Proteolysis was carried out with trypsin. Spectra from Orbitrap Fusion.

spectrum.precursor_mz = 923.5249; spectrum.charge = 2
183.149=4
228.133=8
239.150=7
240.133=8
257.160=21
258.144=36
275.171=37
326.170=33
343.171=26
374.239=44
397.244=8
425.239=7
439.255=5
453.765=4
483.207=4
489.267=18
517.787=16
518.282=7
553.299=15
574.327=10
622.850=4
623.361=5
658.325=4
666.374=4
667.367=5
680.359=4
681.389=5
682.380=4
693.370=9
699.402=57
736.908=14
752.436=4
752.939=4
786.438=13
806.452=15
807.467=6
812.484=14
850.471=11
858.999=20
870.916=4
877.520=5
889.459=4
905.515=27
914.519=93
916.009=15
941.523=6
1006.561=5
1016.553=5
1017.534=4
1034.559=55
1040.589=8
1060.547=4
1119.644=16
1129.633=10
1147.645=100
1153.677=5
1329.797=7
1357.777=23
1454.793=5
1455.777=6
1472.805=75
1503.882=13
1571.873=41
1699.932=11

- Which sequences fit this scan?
  EGRPGPVLVELPLDVQK (confidence 99%)

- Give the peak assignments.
  - 1147.645: b11
- 914.519: precursor-H2O²⁺
- 1472.805: b14
- 699.402: y6
- 1034.559: b10
- 374.239: y3
- 1571.873: b15
- 275.171: y2
- 258.144: y2-NH3
- 326.170: internal-PLD
- 905.515: b9
- 343.171: b3
- 1357.777: b13
- 257.160: y2-H2O
- 858.999: y16²⁺
- 489.267: y4
- 1119.644: a11
- 517.787: b10²⁺
- 806.452: b8
- 553.299: internal-PLDVQ
- 812.484: y7
- 736.908: b14²⁺
- 786.438: b15²⁺
- 1503.882: y14
- 1699.932: b16
- 850.471: b16²⁺
- 1129.633: b11-H2O
- 574.327: b11²⁺
- 693.370: b7
- 1040.589: y9
- 228.133: internal-VQ
- 425.239: internal-PLDV
- 941.523: y8
- 1455.777: b14-NH3
- 1153.677: y10
- 877.520: a9
- 1454.793: b14-H2O
- 439.255: internal-VELP
- 1016.553: b10-H2O
- 681.389: y6-H2O
- 1006.561: a10
- 682.380: y6-NH3
- 622.850: b12²⁺
- 752.939: y14²⁺ iso1
- 1017.534: b10-NH3
- 752.436: y14²⁺

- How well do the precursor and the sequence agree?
  Against the calculated m/z of 923.5253, the error is -0.4 ppm.